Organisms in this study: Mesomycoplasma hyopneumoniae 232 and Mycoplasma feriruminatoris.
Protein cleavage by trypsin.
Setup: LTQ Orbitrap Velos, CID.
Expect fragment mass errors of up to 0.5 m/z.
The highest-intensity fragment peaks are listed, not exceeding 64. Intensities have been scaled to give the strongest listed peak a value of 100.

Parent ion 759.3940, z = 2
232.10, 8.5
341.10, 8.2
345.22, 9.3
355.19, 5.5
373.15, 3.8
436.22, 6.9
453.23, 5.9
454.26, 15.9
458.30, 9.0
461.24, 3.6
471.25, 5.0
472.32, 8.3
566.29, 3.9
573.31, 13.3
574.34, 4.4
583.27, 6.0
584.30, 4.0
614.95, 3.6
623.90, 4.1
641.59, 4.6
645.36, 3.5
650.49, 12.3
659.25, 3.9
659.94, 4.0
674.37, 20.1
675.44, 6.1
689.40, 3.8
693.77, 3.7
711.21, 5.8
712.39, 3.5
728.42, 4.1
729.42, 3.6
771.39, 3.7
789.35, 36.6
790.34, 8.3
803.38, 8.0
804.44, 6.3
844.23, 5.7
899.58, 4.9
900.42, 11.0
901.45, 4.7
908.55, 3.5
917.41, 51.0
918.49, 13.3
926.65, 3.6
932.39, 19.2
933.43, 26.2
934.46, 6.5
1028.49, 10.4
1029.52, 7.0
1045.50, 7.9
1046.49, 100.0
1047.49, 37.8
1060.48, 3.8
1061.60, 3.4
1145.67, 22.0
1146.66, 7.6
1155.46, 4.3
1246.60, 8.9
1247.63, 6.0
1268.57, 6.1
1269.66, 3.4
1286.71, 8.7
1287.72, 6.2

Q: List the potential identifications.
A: LSATVEQDTDLLGR (secure)

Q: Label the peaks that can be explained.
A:
mz,ion
232.10,y2
345.22,y3
458.30,y4
674.37,y6
789.35,y7
917.41,y8
1046.49,y9
1145.67,y10
1246.60,y11
623.90,y11++
373.15,b4
472.32,b5
1060.48,b10
1286.71,b12
771.39,y7-H2O
900.42,y8-NH3
1028.49,y9-H2O
650.49,y12-H2O++
355.19,b4-H2O
454.26,b5-H2O
583.27,b6-H2O
1155.46,b11-H2O
1268.57,b12-H2O
573.31,y5 or a6
675.44,y6 M+1
790.34,y7 M+1
901.45,y8-NH3 M+1
918.49,y8 M+1
1047.49,y9 M+1
1146.66,y10 M+1
1247.63,y11 M+1
1287.72,b12 M+1

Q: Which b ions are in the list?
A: b4, b5, b10 and b12.

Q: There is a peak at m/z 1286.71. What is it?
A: The ion at m/z 1286.71 is b12, corresponding to the first 12 residues (LSATVEQDTDLL), charge 1+.

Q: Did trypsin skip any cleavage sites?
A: No, none.